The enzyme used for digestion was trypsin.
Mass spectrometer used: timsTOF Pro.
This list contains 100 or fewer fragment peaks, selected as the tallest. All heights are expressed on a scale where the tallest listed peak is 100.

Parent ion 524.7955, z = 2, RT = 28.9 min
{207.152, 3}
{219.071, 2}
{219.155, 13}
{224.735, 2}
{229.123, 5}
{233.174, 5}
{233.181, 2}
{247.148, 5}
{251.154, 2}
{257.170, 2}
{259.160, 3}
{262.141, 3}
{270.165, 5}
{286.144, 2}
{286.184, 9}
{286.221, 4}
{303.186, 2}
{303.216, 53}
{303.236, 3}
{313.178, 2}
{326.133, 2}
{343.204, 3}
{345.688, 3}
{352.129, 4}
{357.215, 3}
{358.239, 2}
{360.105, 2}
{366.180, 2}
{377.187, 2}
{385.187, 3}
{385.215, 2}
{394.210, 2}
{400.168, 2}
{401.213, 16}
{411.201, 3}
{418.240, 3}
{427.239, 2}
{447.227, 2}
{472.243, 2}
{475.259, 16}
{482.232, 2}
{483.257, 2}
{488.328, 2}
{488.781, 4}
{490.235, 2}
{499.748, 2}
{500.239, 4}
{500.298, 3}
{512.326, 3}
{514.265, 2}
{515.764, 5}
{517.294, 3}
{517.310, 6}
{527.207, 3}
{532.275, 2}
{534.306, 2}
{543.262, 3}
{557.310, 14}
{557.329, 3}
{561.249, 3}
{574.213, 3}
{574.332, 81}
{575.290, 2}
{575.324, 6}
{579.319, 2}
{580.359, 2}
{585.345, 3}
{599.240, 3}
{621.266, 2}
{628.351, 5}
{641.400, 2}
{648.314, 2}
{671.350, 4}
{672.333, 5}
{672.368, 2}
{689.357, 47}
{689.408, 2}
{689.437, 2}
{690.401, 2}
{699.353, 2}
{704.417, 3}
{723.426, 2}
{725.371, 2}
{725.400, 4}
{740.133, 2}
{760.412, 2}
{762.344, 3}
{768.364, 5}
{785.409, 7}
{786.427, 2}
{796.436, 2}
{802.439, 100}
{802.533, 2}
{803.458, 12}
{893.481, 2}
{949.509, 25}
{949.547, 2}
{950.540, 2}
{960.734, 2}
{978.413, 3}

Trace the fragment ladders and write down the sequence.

Converting the precursor at m/z 524.7955 (2+) to neutral mass gives 1047.576 Da.

The y-ion series, read from the C-terminus, with a start of 19.018 (water plus a proton):
y2 303.216: +284.198 = possibly K + R (order not shown)
y3 418.240: +115.024 = D
y4 517.310: +99.070 = V
y5 574.332: +57.022 = G
y6 689.357: +115.025 = D
y7 802.439: +113.082 = L/I
y8 949.509: +147.070 = F
Subtracting the last y ion from MH+: 99.07 = V

Take a proton (1.007) as the start and read the b series from the N-terminus:
b2 247.148: +246.141 = possibly F + V (order not shown)
b4 475.259: +228.111 = possibly D + L/I, or E + V, or M + P (order not shown)
b5 532.275: +57.016 = G

Combined: VFLDGVD[gap 284.198]. These steps give only the mass of each gap. Leu and Ile weigh the same, so both are written L.

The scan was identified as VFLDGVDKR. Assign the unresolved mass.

284.198 Da is KR, whose residues add up to 284.196.
The whole peptide comes to 1047.571 Da, against 1047.576 measured.

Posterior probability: 99%
Marked peaks:
mz,ion
247.148,b2+
259.160,y4++
286.184,y2-NH3+
303.216,y2+
401.213,y3-NH3+
418.240,y3+
475.259,b4+
514.265,b5-H2O+
517.310,y4+
532.275,b5+
557.310,y5-NH3+
574.332,y5+
671.350,y6-H2O+
672.333,y6-NH3+
689.357,y6+
785.409,y7-NH3+
802.439,y7+
949.509,y8+